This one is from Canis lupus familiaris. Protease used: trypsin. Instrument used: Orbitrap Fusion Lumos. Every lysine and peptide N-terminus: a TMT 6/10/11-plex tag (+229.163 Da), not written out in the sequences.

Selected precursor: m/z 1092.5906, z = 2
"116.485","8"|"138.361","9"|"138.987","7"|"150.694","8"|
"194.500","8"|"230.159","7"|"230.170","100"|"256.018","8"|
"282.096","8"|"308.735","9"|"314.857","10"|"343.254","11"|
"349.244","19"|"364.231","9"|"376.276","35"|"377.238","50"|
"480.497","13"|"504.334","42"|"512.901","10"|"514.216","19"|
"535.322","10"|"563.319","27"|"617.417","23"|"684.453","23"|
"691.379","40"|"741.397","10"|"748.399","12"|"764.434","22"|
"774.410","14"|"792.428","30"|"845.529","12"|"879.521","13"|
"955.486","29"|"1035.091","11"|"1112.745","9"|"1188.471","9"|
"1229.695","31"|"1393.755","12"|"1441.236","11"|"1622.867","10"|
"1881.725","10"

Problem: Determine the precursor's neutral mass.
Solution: 2183.167 Da, obtained as 2 × (m/z − 1.00728).

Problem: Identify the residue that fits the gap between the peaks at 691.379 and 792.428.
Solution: It works out to 101.049, which fits threonine (T) (residue mass 101.048).

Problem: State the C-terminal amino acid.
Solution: K = lysine.

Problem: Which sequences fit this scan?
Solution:
1. FWQTYPSAEEVLQK (confidence 0.99)

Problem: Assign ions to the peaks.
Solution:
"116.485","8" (n/a)|"138.361","9" (n/a)|"138.987","7" (n/a)|"150.694","8" (n/a)|
"194.500","8" (n/a)|"230.159","7" (n/a)|"230.170","100" (whole tag)|"256.018","8" (n/a)|
"282.096","8" (n/a)|"308.735","9" (n/a)|"314.857","10" (n/a)|"343.254","11" (n/a)|
"349.244","19" (a1)|"364.231","9" (n/a)|"376.276","35" (y1)|"377.238","50" (b1)|
"480.497","13" (n/a)|"504.334","42" (y2)|"512.901","10" (n/a)|"514.216","19" (int PSAEE)|
"535.322","10" (a2)|"563.319","27" (b2)|"617.417","23" (y3)|"684.453","23" (n/a)|
"691.379","40" (b3)|"741.397","10" (n/a)|"748.399","12" (n/a)|"764.434","22" (a4)|
"774.410","14" (b4-H2O)|"792.428","30" (b4)|"845.529","12" (y5)|"879.521","13" (n/a)|
"955.486","29" (b5)|"1035.091","11" (n/a)|"1112.745","9" (n/a)|"1188.471","9" (n/a)|
"1229.695","31" (y9)|"1393.755","12" (n/a)|"1441.236","11" (n/a)|"1622.867","10" (n/a)|
"1881.725","10" (n/a)

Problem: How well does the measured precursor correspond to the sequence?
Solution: Error -0.1 ppm vs. calculated m/z 1092.5907.

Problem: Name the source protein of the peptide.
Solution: Ubiquitin-like modifier-activating enzyme 6 (UBA6, A0A8P0TAA4), residues 628 to 641; number of other genes with the same peptide: 3.